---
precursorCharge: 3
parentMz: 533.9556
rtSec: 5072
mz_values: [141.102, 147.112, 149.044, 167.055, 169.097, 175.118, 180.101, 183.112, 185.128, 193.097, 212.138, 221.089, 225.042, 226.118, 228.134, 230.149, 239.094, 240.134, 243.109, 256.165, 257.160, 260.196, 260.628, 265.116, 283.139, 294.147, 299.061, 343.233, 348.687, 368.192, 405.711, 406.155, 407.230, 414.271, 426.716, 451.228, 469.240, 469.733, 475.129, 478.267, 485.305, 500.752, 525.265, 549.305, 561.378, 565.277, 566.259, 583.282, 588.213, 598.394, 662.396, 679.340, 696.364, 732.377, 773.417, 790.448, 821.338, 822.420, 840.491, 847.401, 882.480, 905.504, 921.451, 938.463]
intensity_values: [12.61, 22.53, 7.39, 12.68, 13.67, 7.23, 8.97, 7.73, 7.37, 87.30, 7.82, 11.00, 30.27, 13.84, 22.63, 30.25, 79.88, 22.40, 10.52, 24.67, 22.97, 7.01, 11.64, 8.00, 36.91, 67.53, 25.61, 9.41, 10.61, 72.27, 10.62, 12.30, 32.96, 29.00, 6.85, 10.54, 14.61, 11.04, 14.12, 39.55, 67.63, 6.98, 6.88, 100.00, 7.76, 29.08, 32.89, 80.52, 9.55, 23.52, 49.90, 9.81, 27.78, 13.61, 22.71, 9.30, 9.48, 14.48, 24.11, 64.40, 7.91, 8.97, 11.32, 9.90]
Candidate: PAAQTNINQLAAIM(+15.99)K
Assignment confidence: 99%
Chemical formula: C68H118N20O22S; Monoisotopic mass: 1598.8450 Da; Precursor mass error: -0.0 ppm; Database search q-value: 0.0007; Protein: Putative outer membrane protein (yiaD, Q6MJK7); Residues the ladder does not order: P1-A2
Fragment assignments: a2 = 141.102, y1 = 147.112, b2 = 169.097, internal-LA = 185.128, a3 = 212.138, internal-NI = 228.134, y2-CH4SO = 230.149, b3 = 240.134, internal-NQ = 243.109, internal-LAA = 256.165, y2 = 294.147, y3-CH4SO = 343.233, b4 = 368.192, y3 = 407.230, y4-CH4SO = 414.271, b5-H2O = 451.228, b5 = 469.240, y4 = 478.267, y5-CH4SO = 485.305, y5 = 549.305, b6-H2O = 565.277, b6-NH3 = 566.259, b6 = 583.282, y6-CH4SO = 598.394, y6 = 662.396, b7-NH3 = 679.340, b7 = 696.364, y7-NH3 = 773.417, y7 = 790.448, y8-CH4SO = 840.491, b9 = 938.463

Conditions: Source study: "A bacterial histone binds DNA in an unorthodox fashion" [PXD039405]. Sample conditions: organism: Bdellovibrio bacteriovorus; material: cells; extract: whole cell extract; method: Q Exactive, HCD, 120 min gradient. The peptides result from digestion with trypsin. The spectra were recorded with HCD fragmentation.